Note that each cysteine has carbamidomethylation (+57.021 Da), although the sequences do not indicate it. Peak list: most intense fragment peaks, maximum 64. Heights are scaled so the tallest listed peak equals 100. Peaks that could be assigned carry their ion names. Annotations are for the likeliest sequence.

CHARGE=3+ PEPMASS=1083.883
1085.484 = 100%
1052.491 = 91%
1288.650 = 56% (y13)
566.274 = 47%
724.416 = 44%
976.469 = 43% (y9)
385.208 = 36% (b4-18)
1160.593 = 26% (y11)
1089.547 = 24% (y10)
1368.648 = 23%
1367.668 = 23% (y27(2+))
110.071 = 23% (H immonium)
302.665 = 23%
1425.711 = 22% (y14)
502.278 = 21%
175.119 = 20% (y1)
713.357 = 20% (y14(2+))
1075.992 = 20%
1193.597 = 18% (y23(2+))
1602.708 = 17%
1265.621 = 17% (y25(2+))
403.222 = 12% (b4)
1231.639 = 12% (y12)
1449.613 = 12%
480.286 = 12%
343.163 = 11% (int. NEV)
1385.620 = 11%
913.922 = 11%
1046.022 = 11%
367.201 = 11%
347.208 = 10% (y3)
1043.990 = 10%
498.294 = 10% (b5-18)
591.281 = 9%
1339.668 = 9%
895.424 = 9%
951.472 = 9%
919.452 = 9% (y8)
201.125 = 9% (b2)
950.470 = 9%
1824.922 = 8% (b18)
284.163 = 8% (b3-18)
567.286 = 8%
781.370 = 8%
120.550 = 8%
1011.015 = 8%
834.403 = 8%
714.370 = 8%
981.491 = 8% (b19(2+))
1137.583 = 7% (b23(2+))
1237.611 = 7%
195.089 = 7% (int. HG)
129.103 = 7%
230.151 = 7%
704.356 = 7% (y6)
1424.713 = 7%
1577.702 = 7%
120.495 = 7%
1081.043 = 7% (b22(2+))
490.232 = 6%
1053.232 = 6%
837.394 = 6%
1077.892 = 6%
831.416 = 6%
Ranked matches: {"VTTTIGFGSPNKANSYSVHGAALGTNEVEATR": "90%"}
Mods: none; Molecular formula: C139H221N41O49; Cleavages seen: 15 of 31; From protein: transketolase (LOC100837200, I1H1V5); Location: 323-354; Species: Brachypodium distachyon; Order not fixed by the main ion series: V1-T2, G6-F7, G8-S9, P10-V18, T25-N26, E27-E29, A30-T31

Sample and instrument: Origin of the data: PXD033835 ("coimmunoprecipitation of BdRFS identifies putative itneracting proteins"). The sample was obtained from Brachypodium distachyon. Sample conditions: material: leaf; health: healthy; extract: co-immunoprecipitation eluate, in-gel trypsin digest. Digest: trypsin. Instrument: Q Exactive HF; fragmentation: HCD.